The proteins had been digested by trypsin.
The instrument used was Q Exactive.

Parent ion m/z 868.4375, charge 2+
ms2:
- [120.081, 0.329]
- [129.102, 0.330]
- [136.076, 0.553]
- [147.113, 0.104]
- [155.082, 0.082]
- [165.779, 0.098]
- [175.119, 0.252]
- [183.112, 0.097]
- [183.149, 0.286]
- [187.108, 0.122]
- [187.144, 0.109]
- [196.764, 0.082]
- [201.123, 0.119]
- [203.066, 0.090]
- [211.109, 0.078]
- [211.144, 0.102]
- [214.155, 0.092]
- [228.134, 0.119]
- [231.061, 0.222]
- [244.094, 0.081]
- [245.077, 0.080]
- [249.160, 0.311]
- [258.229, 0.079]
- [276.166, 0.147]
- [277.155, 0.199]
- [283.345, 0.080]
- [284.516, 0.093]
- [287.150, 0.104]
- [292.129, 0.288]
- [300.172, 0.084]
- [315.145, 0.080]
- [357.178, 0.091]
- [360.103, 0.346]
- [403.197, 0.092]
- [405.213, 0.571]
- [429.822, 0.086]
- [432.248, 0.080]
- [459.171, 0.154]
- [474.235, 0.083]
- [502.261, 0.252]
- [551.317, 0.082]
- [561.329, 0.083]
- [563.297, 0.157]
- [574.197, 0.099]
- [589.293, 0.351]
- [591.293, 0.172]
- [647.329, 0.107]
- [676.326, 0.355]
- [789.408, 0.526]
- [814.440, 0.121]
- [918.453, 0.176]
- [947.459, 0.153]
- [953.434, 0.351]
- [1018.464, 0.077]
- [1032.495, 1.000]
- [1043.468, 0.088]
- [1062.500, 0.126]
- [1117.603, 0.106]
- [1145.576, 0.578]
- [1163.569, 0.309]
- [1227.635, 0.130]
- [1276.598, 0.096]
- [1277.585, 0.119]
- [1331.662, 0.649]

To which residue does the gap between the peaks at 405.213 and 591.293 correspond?
The spacing of 186.080 matches tryptophan (W), whose residue mass is 186.079.

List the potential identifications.
IYQWINELSSPETR (very strong)

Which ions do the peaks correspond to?
immonium Y = 136.076 | y1 = 175.119 | int LS-H2O = 183.112 | int LS = 201.123 | int IN = 228.134 | int NE = 244.094 | a2 = 249.160 | y2 = 276.166 | b2 = 277.155 | int QW-CO = 287.150 | int YQ = 292.129 | int WI = 300.172 | int QW = 315.145 | int INE = 357.178 | b3 = 405.213 | y4 = 502.261 | a4 = 563.297 | y5 = 589.293 | b4 = 591.293 | y6 = 676.326 | y7 = 789.408 | y8 = 918.453 | b7 = 947.459 | y9 = 1032.495 | y10 = 1145.576 | b11 = 1331.662

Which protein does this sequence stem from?
CCR4-NOT transcription complex subunit 9 (LOC127366194, A0A8P4GB14), residues 22 to 35 (not unique: other genes encoding it, 1).

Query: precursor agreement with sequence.
m/z calculated: 868.4361. Resulting error: +1.6 ppm.